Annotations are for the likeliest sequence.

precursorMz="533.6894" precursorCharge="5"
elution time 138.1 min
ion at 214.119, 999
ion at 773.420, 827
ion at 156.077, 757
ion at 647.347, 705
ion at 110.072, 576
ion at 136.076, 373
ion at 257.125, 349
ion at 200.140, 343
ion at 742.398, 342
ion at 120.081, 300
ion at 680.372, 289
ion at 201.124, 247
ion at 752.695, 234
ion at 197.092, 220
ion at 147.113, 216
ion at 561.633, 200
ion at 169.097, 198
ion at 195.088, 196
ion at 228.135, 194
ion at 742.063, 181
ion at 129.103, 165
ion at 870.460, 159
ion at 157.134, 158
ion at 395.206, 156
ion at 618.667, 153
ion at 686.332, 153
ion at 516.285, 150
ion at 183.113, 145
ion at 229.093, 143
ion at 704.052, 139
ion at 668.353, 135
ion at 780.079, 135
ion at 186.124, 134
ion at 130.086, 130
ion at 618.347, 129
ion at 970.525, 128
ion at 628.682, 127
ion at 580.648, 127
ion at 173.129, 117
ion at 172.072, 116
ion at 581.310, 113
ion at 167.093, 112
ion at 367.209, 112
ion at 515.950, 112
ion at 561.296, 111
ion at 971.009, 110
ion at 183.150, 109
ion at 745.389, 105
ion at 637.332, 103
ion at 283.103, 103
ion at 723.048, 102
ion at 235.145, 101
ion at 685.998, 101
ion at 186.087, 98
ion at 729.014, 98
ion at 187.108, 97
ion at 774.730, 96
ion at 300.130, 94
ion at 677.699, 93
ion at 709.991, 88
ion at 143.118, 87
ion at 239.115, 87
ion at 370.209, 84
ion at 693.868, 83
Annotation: 156.077 y1 +H | 257.125 y2 +T | 370.209 y3 +L | 668.353 y13^2 | 773.420 y15^2 +PI | 515.950 y15^3 | 561.633 y16^3 +H | 870.460 y17^2 +G | 580.648 y17^3 | 970.525 y19^2 +SL | 647.347 y19^3 | 680.372 y20^3 +V | 704.052 y21^3 +A | 742.063 y23^3 +GG | 780.079 y24^3 +N | 214.119 b2 +VN | 239.115 y2-18 | 197.092 b2-17 | 186.124 a2 | 167.093 internal GH-28 | 169.097 internal VS-18 | 172.072 internal NG | 173.129 internal SL-28 | 183.113 internal SL-18 | 186.087 internal GGA | 187.108 internal VS | 195.088 internal GH | 200.140 internal NI-28 | 201.124 internal SL | 228.135 internal NI | 229.093 internal NGG | 300.130 internal NGGA | 395.206 internal SLGH | 110.072 immonium H | 516.285 y15^3 M+1 | 742.398 y23^3 M+1
Peptide call: VNINGGAVSLGHPIGMSGARIVGHLTH (prob. 0.99)
Formula: C115H190N38O33S; Calculated monoisotopic mass: 2663.4078 Da; Precursor error: +1.0 ppm; Matched intensity: 70%; Protein match: Acetyl-CoA acetyltransferase, mitochondrial (ACAT1, P24752); Protein's organism: Homo sapiens

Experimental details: The analysed material came from Homo sapiens. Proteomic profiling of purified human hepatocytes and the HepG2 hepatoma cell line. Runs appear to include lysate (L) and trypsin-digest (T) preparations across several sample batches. Sample conditions: method: Q Exactive, LC-MS/MS. Fragmentation used: HCD.